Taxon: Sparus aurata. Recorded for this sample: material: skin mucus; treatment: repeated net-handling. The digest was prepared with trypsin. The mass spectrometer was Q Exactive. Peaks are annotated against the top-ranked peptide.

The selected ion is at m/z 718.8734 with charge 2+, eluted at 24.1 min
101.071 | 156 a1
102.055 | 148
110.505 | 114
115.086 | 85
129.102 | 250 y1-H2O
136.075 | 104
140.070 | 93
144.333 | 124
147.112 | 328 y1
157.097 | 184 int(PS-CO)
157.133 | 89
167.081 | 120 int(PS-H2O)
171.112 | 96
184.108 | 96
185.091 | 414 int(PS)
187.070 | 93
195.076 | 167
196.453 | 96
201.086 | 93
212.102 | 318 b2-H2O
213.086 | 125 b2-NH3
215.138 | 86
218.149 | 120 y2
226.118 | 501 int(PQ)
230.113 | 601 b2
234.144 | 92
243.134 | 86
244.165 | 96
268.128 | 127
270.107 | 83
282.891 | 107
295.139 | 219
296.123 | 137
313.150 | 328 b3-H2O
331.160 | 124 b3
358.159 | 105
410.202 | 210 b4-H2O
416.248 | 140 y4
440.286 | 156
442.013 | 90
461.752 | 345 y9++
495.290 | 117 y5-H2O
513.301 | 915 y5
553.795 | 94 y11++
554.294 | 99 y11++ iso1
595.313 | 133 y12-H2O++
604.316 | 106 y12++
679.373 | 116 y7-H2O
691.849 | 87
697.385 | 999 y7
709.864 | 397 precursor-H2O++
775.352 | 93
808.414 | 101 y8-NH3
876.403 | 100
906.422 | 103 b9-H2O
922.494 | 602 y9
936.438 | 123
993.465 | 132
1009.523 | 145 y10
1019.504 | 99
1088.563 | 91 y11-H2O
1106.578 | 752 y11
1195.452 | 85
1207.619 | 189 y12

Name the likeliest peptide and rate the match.
QTTPSPQPSPPTAK
Chance of being right: 99%

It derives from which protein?
Molecule interacting with CasL protein 1 (MICAL1, A0A671UJ42), residues 879 to 892.

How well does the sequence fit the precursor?
Error in ppm: +1.1 (calculated m/z 718.8726).